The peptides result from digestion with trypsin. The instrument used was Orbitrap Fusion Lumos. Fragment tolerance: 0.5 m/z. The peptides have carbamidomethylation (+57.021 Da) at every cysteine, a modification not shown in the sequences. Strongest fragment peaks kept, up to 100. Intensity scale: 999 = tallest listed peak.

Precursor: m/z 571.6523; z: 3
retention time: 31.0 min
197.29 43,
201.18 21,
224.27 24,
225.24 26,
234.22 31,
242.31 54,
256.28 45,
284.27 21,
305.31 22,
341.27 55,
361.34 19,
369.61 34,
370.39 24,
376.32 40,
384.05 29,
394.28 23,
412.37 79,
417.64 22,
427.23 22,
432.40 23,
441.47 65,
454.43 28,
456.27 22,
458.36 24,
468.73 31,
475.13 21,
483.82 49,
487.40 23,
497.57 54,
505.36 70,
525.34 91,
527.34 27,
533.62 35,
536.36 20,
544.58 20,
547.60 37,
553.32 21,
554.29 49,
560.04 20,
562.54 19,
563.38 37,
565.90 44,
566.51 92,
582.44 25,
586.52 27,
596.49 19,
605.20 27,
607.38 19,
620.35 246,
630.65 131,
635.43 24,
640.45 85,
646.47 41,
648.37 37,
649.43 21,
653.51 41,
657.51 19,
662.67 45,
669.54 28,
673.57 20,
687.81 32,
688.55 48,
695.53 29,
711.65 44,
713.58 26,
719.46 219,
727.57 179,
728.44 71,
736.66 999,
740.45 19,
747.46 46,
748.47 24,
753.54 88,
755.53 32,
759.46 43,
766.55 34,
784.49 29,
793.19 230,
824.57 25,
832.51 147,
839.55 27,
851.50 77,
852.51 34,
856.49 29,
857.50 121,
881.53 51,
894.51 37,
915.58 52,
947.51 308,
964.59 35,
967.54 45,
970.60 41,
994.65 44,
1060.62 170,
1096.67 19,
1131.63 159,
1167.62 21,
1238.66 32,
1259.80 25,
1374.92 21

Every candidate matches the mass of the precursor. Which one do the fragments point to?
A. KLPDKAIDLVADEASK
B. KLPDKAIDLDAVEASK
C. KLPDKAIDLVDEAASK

C, peptide KLPDKAIDLVDEAASK.

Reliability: very strong, 99%
Matched peaks: 224.27: b2-H2O+; 225.24: b2-NH3+; 234.22: y2+; 242.31: b2+; 305.31: y3+; 376.32: y4+; 454.43: b4+; 505.36: y5+; 566.51: y11++; 582.44: b5+; 620.35: y6+; 630.65: y12++; 635.43: b6-H2O+; 653.51: b6+; 669.54: b12++; 719.46: y7+; 727.57: y14-H2O++; 736.66: y14++; 766.55: b7+; 793.19: y15++; 832.51: y8+; 881.53: b8+; 947.51: y9+; 994.65: b9+; 1060.62: y10+; 1131.63: y11+; 1259.80: y12+; 1374.92: y13+